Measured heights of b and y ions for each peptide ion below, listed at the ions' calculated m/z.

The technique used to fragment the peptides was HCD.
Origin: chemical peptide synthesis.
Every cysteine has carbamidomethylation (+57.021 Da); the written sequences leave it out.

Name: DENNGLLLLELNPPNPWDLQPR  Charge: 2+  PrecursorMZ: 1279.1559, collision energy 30
• 175.119  20 [y1]
• 272.172  170 [y2]
• 400.230  50 [y3]
• 513.314  150 [y4]
• 530.184  50 [b5]
• 628.341  40 [y5]
• 643.268  60 [b6]
• 756.352  70 [b7]
• 869.436  80 [b8]
• 911.473  160 [y7]
• 982.520  50 [b9]
• 1025.516  20 [y8]
• 1111.563  50 [b10]
• 1122.569  110 [y9]
• 1219.622  999 [y10]
• 1221.642  60 [y21(2+)]
• 1224.647  20 [b11]
• 1333.665  210 [y11]
• 1446.749  90 [y12]
• 1575.791  100 [y13]
• 1688.875  60 [y14]
• 1801.960  20 [y15]

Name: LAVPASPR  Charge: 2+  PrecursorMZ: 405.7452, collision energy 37
• 175.119  100 [y1]
• 185.128  559 [b2]
• 264.150  280 [y5(2+)]
• 272.172  90 [y2]
• 359.204  150 [y3]
• 430.241  340 [y4]
• 527.294  999 [y5]
• 626.362  90 [y6]
• 697.399  70 [y7]

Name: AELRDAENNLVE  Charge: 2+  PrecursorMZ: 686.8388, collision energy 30
• 148.060  190 [y1]
• 201.087  70 [b2]
• 247.129  480 [y2]
• 314.171  20 [b3]
• 450.215  140 [b8(2+)]
• 470.272  20 [b4]
• 507.236  959 [b9(2+)]
• 563.778  450 [b10(2+)]
• 585.299  50 [b5]
• 656.336  60 [b6]
• 785.379  180 [b7]
• 899.422  260 [b8]
• 1013.465  999 [b9]
• 1126.549  769 [b10]
• 1225.617  60 [b11]

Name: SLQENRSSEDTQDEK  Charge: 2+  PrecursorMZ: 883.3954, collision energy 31
• 147.113  300 [y1]
• 276.155  639 [y2]
• 391.182  300 [y3]
• 620.289  330 [y5]
• 719.308  100 [y12(2+)]
• 728.369  200 [b6]
• 783.337  150 [y13(2+)]
• 1031.475  200 [b9]
• 1146.502  789 [b10]
• 1247.550  160 [b11]
• 1308.566  110 [y11]
• 1375.608  300 [b12]
• 1490.635  999 [b13]
• 1619.678  310 [b14]

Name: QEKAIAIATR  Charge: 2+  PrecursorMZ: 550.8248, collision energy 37
• 175.119  260 [y1]
• 258.108  60 [b2]
• 276.167  70 [y2]
• 347.204  190 [y3]
• 386.203  10 [b3]
• 422.274  70 [y8(2+)]
• 457.241  50 [b4]
• 460.288  260 [y4]
• 531.325  879 [y5]
• 644.409  759 [y6]
• 715.446  999 [y7]
• 843.541  589 [y8]
• 972.584  60 [y9]

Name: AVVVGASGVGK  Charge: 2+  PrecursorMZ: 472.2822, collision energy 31
• 147.113  20 [y1]
• 171.113  579 [b2]
• 204.134  100 [y2]
• 270.181  370 [b3]
• 303.203  40 [y3]
• 337.695  20 [y8(2+)]
• 360.224  70 [y4]
• 369.250  20 [b4]
• 387.229  10 [y9(2+)]
• 447.256  110 [y5]
• 518.293  80 [y6]
• 575.315  999 [y7]
• 674.383  669 [y8]
• 773.452  480 [y9]

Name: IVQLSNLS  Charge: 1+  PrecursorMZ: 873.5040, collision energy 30
• 213.160  180 [b2]
• 341.218  999 [b3]
• 454.302  140 [b4]
• 541.334  90 [b5]
• 655.377  130 [b6]
• 768.461  180 [b7]

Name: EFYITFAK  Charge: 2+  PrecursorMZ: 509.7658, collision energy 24
• 147.113  60 [y1]
• 218.150  110 [y2]
• 277.118  120 [b2]
• 290.179  20 [y5(2+)]
• 365.218  170 [y3]
• 371.710  260 [y6(2+)]
• 440.182  20 [b3]
• 445.245  20 [y7(2+)]
• 466.266  999 [y4]
• 579.350  390 [y5]
• 742.413  360 [y6]
• 889.482  10 [y7]